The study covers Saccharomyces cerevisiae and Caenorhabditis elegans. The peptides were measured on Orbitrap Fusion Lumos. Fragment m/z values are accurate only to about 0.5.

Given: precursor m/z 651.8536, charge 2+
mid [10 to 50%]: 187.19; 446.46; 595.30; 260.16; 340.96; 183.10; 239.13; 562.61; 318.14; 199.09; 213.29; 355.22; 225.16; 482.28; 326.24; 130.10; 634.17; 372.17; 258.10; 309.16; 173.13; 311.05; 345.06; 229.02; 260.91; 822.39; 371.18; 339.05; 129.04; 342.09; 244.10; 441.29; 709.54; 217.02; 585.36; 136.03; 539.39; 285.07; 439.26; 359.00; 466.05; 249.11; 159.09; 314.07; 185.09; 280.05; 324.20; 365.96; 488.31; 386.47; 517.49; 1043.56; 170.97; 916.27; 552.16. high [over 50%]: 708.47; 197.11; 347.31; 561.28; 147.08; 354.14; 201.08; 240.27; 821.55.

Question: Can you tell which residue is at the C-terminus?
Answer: K, that is, lysine.

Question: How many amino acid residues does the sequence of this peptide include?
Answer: The peptide is 11 residues long.

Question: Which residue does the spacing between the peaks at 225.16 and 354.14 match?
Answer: The two peaks differ by 128.98; this matches glutamate (E), residue mass 129.04.

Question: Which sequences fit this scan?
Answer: [Ammonia-loss]-QLEQLFDVSLK (high, 99%)

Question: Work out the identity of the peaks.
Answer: {"129.04": "y(1)-H2O", "147.08": "y(1)", "197.11": "a(2)", "225.16": "b(2)", "260.16": "y(2)", "326.24": "a(3)", "347.31": "y(3)", "354.14": "b(3)", "446.46": "y(4)", "482.28": "b(4)", "561.28": "y(5)", "595.30": "b(5)", "708.47": "y(6)", "709.54": "y(6) M+1", "821.55": "y(7)", "822.39": "y(7) M+1", "1043.56": "b(9)"}

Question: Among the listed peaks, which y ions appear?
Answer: y1, y2, y3, y4, y5, y6 and y7.

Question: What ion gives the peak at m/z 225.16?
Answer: The peak at m/z 225.16 comes from b(2), that is, the first 2 residues (QL), charge 1+.

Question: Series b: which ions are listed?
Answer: b2, b3, b4, b5 and b9.